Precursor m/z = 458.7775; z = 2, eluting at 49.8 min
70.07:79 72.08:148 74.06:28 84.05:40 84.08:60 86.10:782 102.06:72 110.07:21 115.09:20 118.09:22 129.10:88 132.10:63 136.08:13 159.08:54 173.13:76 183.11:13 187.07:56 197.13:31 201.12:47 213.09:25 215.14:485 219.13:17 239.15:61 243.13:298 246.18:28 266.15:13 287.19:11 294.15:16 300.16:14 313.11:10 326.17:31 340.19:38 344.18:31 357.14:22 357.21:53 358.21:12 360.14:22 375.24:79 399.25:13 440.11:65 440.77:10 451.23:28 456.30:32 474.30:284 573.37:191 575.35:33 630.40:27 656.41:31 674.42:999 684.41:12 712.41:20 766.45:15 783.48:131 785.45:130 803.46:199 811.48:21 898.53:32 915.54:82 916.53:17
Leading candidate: LETVVRTV (confident)
Chemical formula: C40H73N11O13
Matched intensity: 74%
Bond coverage: 7 of 7
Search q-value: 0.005
Protein match: Tetratricopeptide repeat protein 21B (TTC21B, Q7Z4L5)
Residues whose order the peaks leave open: none
Marked peaks: imm V 72.08 | imm T 74.06 | imm E-H2O 84.05 | imm L/I 86.10 | imm E 102.06 | y(1) 118.09 | y(2)-H2O 201.12 | a(2) 215.14 | y(2) 219.13 | b(2) 243.13 | y(5)++ 287.19 | b(3)-H2O 326.17 | b(3) 344.18 | y(3)-NH3 358.21 | y(3) 375.24 | y(4)-H2O 456.30 | y(4) 474.30 | y(5) 573.37 | y(6)-H2O 656.41 | y(6) 674.42 | y(7)-H2O 785.45 | y(7) 803.46

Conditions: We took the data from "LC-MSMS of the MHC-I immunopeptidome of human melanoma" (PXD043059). Species of origin: Homo sapiens. Conditions of this sample: extract: MHC class I immunoprecipitated peptides. These peptides were analyzed without prior protease digestion. Run on orbitrap.